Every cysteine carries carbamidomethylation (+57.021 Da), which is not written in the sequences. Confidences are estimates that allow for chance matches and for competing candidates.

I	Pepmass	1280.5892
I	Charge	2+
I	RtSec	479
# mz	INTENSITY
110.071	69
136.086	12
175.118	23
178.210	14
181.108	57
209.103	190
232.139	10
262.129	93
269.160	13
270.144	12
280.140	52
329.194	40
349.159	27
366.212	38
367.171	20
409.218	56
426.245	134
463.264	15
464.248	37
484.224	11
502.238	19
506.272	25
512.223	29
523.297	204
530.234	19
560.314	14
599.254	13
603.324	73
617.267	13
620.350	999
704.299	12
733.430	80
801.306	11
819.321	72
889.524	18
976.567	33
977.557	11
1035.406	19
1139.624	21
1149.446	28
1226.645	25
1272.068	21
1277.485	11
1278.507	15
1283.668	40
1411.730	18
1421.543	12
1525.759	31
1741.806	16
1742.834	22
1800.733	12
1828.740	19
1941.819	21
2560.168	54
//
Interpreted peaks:
175.118,y1
232.139,y2
329.194,y3
426.245,y4
523.297,y5
620.350,y6
733.430,y7
889.524,y9
976.567,y10
1139.624,y11
1226.645,y12
1283.668,y13
1411.730,y14
1525.759,y15
209.103,b2
280.140,b3
367.171,b4
530.234,b5
617.267,b6
704.299,b7
819.321,b8
1035.406,b10
1149.446,b11
1277.485,b12
1421.543,b14
409.218,y4-NH3
506.272,y5-NH3
603.324,y6-NH3
262.129,b3-H2O
349.159,b4-H2O
512.223,b5-H2O
599.254,b6-H2O
801.306,b8-H2O
181.108,a2
502.238,a5
1272.068,prec-NH3(2+)
2560.168,prec
110.071,H immonium
Call: HAASYSSDSENQGSYSGVIPPPPGR
Confidence: very high
Close rivals: none
PTMs: none
Theoretical neutral mass: 2559.1626 Da
Precursor error: +0.5 ppm
Bonds covered: 21 of 24
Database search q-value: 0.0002
Neutral mass: 2559.164 Da

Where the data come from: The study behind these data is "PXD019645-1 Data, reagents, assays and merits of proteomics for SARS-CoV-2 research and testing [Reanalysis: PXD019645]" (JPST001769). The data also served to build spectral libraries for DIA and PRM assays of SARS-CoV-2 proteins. The digestion used trypsin. Instrument: Orbitrap Fusion Lumos.